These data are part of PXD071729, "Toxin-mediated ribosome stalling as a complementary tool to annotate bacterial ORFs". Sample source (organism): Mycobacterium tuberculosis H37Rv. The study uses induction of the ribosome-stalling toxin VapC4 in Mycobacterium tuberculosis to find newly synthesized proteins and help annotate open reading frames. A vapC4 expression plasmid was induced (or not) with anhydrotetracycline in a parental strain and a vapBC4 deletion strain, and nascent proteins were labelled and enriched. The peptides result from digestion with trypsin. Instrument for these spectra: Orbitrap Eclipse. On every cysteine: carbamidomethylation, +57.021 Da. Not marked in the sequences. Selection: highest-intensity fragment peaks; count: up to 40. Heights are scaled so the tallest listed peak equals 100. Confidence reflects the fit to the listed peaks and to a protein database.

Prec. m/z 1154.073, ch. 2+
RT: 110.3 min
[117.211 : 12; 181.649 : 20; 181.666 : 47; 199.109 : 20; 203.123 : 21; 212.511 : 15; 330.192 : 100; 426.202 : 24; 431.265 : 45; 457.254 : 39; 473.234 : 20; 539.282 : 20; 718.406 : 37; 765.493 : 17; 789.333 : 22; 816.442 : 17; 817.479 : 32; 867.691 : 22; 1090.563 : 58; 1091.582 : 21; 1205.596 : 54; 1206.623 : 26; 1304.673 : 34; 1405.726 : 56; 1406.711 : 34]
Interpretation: MVDPTSGTITVDGTDVSTVNAVK [high]
Modifications: none; Elemental formula: C96H163N25O38S; Theoretical neutral mass: 2306.1312 Da; Bond coverage: 8 of 22; Observed mass: 2306.131 Da; Order not fixed by the main ion series: M1-T8, G13-D15, S17-V19, N20-K23
Ions assigned:
199.11,int. PT
203.12,a2
431.27,y4
718.41,y7
789.33,b8
817.48,y8
1090.56,y11
1205.60,y12
1304.67,y13
1405.73,y14